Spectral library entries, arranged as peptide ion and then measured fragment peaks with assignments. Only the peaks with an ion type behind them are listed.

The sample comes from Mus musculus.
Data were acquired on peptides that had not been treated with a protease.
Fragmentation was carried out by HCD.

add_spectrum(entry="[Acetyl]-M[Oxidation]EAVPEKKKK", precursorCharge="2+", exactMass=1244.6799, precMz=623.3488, mass_to_charge=[102.055,129.103,130.087,147.113,162.059,173.092,190.054,199.108,201.087,227.103,255.098,257.198,275.208,282.145,300.156,319.096,326.135,355.198,362.139,370.246,372.123,379.251,385.293,390.134,397.209,403.304,425.204,428.785,454.267,461.207,464.304,483.293,489.202,513.388,519.820,528.825,531.399,550.295,591.349,611.389,614.343,660.441,739.484,757.495,838.553,856.563,907.490,927.600,971.489,1035.585,1038.632,1056.643,1099.583], RelativeIntensity=[1,30,7,13,6,2,78,2,7,8,14,14,11,1,4,56,28,18,4,2,3,8,5,100,2,7,6,3,2,2,4,15,10,2,6,10,10,10,62,15,14,2,11,98,1,18,3,10,3,3,2,15,3], ion=["immonium E","y1-H2O","y1-NH3","y1","a1","int(EA-CO)","b1","int(PE-CO)","int(EA)","int(PE)","b2-CH4SO","y2-H2O","y2","int(EAV-H2O)","int(EAV)","b2","b3-CH4SO","int(PEK)","a3","y6-H2O++","b3-H2O","y6++","y3-H2O","b3","int(EAVP)","y3","b4-CH4SO","y7++","int(VPEK)","a4","y8++","int(PEKK)","b4","y4-H2O","y9-H2O++","y9++","y4","b9++","p-CH4SO++","int(PEKKK)","p-H2O++","y5","y6-H2O","y6","y7-H2O","y7","b8-CH4SO","y8","b8","b9-CH4SO","y9-H2O","y9","b9"])
Confidence: firm